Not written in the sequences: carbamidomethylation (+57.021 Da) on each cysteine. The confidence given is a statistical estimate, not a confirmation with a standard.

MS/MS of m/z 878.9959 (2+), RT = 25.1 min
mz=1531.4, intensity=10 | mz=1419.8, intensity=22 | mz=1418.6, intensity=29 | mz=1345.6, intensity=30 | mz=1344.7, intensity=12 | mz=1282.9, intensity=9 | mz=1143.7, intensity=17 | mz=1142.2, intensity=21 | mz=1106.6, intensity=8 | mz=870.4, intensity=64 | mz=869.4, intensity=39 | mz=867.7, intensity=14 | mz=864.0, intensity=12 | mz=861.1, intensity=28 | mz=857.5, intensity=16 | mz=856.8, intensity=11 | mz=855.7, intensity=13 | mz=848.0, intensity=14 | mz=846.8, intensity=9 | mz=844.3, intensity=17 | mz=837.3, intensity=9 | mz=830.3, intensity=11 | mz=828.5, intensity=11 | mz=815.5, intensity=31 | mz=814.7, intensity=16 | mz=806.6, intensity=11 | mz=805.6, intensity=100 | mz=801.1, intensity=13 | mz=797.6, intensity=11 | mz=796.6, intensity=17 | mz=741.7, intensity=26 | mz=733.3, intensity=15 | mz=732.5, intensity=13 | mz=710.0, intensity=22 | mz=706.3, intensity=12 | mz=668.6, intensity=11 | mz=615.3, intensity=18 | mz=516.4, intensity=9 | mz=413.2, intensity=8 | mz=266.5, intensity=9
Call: KPLYLHLHQTLHKE
Certainty: 98%
Next best: none found
Mods: none
Formula: C82H129N23O20
Theoretical neutral mass: 1755.9784 Da
Error: -0.7 ppm
Bonds covered: 4 of 13
Protein match: Axin interactor, dorsalization-associated protein (AIDA, Q96BJ3)
Taxon: Homo sapiens
Annotation: y3 (413.2) | y11 (1418.6) | y11^2+ (710.0) | b5 (615.3) | b11 (1344.7) | b13^2+ (805.6) | precursor-H2O^2+ (870.4) | y11 isotope (1419.8)

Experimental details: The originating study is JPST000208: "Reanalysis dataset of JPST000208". Sample origin: Homo sapiens. Digestion enzyme: trypsin. Instrument for these spectra: LTQ Orbitrap Velos. Fragment tolerance: 0.5 m/z.